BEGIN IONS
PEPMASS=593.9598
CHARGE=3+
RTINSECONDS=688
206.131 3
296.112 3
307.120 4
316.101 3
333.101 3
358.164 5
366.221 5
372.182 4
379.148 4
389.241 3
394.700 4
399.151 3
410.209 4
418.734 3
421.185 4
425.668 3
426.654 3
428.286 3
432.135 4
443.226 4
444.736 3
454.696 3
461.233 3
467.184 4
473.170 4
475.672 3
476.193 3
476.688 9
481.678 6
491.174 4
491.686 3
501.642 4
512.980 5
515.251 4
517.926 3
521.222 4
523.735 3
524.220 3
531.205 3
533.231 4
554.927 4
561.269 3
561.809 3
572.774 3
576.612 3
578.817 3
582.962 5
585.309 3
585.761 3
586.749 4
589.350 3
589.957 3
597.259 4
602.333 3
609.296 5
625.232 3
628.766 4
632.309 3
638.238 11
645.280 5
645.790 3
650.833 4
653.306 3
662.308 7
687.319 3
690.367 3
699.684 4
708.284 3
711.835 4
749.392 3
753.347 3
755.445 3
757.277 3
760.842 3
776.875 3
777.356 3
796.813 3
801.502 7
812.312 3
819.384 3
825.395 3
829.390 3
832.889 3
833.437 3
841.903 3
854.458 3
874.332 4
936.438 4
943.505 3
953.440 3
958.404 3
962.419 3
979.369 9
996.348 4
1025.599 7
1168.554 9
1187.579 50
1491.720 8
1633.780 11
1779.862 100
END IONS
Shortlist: {"VENHC(cam)DSHVIVTELK": "90%"}
PTMs: carbamidomethylation on C5
Molecular formula: C75H122N22O26S
Theoretical neutral mass: 1778.8621 Da
Error: -2.6 ppm
Matched intensity: 32%
Cleavages seen: 9 of 14
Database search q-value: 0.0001
Order taken from the database: V1-E2, N3-H4, C5-D6, S7-H8, V9-I10
Fragment assignments:
- y3, 389.241
- b8-NH3++, 481.678
- y13+++, 517.926
- b9-NH3++, 531.205
- y10-H2O++, 561.809
- y5, 589.350
- b11++, 645.790
- y11++, 650.833
- b12-H2O++, 687.319
- b13++, 760.842
- y7, 801.502
- b8, 979.369
- y9, 1025.599
- b14, 1633.780
- precursor, 1779.862

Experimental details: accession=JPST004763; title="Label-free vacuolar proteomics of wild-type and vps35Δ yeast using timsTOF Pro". The biological material was derived from Saccharomyces cerevisiae. Sample conditions: strain: BY4741; material: isolated vacuoles; genotype: vps35 deletion; time: stationary phase. The protease used was trypsin. What were the spectra measured on? timsTOF Pro.